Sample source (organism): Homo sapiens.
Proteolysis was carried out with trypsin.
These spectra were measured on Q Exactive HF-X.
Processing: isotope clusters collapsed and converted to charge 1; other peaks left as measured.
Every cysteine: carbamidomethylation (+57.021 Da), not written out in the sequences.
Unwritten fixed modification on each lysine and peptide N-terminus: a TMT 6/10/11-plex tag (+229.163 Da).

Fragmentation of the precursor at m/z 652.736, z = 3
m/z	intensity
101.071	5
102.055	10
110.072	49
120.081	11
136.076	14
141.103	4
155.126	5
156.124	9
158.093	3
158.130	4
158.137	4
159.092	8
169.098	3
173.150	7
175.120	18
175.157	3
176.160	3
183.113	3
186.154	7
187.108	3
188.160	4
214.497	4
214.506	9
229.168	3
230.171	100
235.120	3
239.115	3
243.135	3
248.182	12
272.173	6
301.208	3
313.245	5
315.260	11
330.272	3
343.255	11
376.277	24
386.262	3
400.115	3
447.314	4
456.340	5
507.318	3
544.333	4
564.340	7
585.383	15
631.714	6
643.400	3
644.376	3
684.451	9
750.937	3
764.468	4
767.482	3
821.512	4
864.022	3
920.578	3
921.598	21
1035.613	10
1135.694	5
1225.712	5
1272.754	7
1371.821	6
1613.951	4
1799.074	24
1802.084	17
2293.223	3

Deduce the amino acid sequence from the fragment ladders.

Precursor neutral mass is 1955.186 Da (m/z 652.736, charge state 3+).

The y ions, taken from the C-terminus, build up from water plus a proton (19.018):
y1 376.277: +357.259 = K(+229.16)
y2 507.318: +131.041 = M
y3 564.340: +57.022 = G
y4 921.598: +357.258 = K(+229.16)
y6 1135.694: +214.096 = a mass that would fit D + V
y7 1272.754: +137.060 = H
y8 1371.821: +99.067 = V
y10 1613.951: +242.130 = a mass that would fit E + L/I
From the final y ion to the whole peptide (MH+): 342.24 = L/I with the terminal +229.16

We read the b series from the N-terminus, starting from a proton (1.007):
b1 343.255: +342.248 = L/I with the terminal +229.16
b2 456.340: +113.085 = L/I
b3 585.383: +129.043 = E
b4 684.451: +99.068 = V
b5 821.512: +137.061 = H
b6 920.578: +99.066 = V
b7 1035.613: +115.035 = D

Spectrum assigned to ILEVHVDKGMK (calc. 1955.185 Da). The mass differences alone cannot distinguish L from I.

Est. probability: 99%
Annotation: [(230.171, "intact tag"), (110.072, "H immonium"), (376.277, "y1"), (921.598, "y4"), (585.383, "b3"), (343.255, "b1"), (315.260, "a1"), (1035.613, "b7"), (102.055, "E immonium"), (684.451, "b4"), (1272.754, "y7"), (564.340, "y3"), (1371.821, "y8"), (1135.694, "y6"), (456.340, "b2"), (1613.951, "y10"), (821.512, "b5"), (507.318, "y2"), (920.578, "b6"), (750.937, "y9²⁺")]